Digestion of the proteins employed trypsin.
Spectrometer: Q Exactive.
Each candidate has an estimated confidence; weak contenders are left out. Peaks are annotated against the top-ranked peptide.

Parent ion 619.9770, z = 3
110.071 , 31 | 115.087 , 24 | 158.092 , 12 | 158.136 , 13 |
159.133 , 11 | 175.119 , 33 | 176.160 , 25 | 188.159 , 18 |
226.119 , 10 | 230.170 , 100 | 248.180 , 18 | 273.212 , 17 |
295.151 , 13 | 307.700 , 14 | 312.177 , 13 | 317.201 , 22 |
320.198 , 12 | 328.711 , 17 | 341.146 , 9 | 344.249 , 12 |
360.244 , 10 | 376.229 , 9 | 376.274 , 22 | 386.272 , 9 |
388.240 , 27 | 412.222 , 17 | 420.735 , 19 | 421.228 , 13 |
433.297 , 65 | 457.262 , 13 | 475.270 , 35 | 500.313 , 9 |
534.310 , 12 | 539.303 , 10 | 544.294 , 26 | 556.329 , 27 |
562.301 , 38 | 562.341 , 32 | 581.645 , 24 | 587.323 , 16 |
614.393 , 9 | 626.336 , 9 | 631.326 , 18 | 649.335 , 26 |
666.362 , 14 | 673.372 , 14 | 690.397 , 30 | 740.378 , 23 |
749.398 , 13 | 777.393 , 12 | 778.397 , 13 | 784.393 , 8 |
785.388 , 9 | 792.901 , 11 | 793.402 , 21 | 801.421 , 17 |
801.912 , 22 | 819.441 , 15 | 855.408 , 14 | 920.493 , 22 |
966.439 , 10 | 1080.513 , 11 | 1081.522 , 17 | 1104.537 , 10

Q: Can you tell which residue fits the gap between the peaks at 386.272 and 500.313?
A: Peak-to-peak difference 114.041; matches asparagine (N), residue mass 114.043.

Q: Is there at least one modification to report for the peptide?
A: Yes. To report: a TMT 6/10/11-plex tag on the N-terminus, phosphorylation on S4 and a TMT 6/10/11-plex tag on K11.

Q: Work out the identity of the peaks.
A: [(230.170, "intact tag"), (433.297, "y(2)"), (562.341, "y(3)"), (690.397, "y(4)"), (376.274, "y(1)"), (920.493, "y(6)"), (420.735, "b(5)-H3PO4++"), (328.711, "b(3)++"), (587.323, "parent-H3PO4+++"), (819.441, "y(5)"), (673.372, "y(4)-NH3"), (320.198, "b(3)-NH3++"), (1104.537, "y(8)-H3PO4"), (500.313, "b(2)"), (386.272, "b(1)")]

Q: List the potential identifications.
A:
- [TMT6plex]-RNRS[Phospho]DTEQEGK[TMT6plex] 0.95

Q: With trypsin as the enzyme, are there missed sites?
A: 2 missed: after R1 and R3.

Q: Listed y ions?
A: y1, y2, y3, y4, y5 and y6.

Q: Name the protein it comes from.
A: THO complex subunit 5 (THOC5, Q13769), residues 25 to 35.

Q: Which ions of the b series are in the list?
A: b1, b2 and b3.